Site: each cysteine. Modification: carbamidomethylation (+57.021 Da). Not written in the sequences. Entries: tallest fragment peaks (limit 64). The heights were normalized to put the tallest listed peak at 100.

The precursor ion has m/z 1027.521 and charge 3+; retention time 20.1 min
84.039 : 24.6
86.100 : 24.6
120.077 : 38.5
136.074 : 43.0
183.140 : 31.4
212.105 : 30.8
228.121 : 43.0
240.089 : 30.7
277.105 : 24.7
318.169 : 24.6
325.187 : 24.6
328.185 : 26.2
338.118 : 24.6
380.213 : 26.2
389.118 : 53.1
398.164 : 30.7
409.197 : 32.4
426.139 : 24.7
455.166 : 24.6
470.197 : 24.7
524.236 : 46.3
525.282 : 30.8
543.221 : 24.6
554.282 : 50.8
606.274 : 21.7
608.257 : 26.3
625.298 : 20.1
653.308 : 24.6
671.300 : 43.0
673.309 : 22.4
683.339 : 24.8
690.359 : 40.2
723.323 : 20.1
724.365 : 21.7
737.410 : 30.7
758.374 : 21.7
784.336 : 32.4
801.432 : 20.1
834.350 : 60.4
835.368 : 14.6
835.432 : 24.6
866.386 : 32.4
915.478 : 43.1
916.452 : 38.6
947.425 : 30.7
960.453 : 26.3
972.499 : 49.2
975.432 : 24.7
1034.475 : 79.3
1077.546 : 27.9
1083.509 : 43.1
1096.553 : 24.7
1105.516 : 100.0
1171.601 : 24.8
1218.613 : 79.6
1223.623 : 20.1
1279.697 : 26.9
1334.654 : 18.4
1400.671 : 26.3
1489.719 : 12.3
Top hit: EEPAPVVEEKPAVESGTIIASIYFDFDK
Confidence in the match: 55%
Lower-ranked matches: other (45%)
What each peak is: Y immonium 136.074, int(VVE) 328.185, b5 524.236, int(PVVEE) 554.282, y5 671.300, y6 834.350, y8 1034.475, y9 1105.516, y10 1218.613

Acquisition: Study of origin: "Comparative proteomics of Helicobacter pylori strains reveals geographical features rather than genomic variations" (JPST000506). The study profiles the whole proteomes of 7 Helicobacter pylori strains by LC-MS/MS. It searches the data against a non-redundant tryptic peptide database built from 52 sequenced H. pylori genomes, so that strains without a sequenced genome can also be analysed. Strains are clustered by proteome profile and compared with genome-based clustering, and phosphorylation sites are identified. The sample: organism: Helicobacter pylori. enzyme=trypsin.